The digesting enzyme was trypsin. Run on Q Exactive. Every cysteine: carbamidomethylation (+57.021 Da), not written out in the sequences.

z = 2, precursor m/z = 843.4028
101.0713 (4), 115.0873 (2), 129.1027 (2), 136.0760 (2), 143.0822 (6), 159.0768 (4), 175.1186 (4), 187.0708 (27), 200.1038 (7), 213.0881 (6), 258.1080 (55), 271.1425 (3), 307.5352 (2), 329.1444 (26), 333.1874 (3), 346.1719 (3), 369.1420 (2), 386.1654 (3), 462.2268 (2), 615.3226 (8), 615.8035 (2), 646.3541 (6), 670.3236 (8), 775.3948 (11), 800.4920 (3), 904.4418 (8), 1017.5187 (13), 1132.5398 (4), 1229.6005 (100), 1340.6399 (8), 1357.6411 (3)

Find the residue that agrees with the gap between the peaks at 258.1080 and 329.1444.
The gap is 71.0364, which matches alanine (A), residue mass 71.0371.

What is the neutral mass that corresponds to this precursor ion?
The neutral mass is 1684.791 Da, from (m/z − 1.00728) × 2.

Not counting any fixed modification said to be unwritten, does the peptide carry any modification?
Modifications to report: none.

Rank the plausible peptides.
DAAAQPDLEEALEASR - 99%

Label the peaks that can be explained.
1229.60	y11
258.11	b3
187.07	b2
329.14	b4
1017.52	y9
775.39	y7
1340.64	y12-NH3
670.32	y12-H2O 2+
904.44	y8
200.10	AQ internal
646.35	y6
143.08	AA internal
213.09	PD internal
175.12	y1
101.07	imm(Q)
159.08	a2
1132.54	y10
333.19	y3
1357.64	y12
462.23	y4
115.09	AA-CO internal

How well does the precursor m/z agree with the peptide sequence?
The error is +0.4 ppm relative to the theoretical m/z of 843.4025.